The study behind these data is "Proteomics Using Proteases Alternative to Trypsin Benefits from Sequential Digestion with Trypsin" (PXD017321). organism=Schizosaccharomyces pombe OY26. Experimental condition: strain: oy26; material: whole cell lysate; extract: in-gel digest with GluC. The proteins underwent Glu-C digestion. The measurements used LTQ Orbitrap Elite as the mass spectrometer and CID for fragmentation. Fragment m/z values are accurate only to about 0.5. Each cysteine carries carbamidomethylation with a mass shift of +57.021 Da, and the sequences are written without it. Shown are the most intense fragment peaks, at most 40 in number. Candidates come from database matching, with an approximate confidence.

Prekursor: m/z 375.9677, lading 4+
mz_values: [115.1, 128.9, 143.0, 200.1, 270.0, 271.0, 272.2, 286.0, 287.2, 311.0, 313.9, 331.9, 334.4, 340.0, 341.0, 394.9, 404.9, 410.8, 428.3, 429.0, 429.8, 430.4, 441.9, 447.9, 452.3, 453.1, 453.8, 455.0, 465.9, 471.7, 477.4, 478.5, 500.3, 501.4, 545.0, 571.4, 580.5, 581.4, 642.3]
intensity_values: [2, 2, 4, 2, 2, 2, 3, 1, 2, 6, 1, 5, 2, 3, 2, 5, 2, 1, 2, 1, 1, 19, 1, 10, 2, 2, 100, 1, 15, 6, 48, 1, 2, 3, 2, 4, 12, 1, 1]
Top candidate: AAAKASAAAANKKAKE 0.99
Modified residues: none
Explained intensity: 79%
Cleavages seen: 8 of 15
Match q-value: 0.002
Protein: Zuotin (zuo1, Q9Y7I8)
Location: 329-344
Taxon: Schizosaccharomyces pombe
Observed mass: 1499.842 Da
Order not fixed by the main ion series: A3-K4, A10-E16
Identified fragments:
- y7^2+, 394.9
- y8^2+, 430.4
- y9^2+, 465.9
- y10^2+, 501.4
- y11^2+, 545.0
- y12^2+, 580.5
- y14^3+, 453.8
- y15^3+, 477.4
- b2, 143.0
- b7, 571.4
- y14-18^3+, 447.9
- a2, 115.1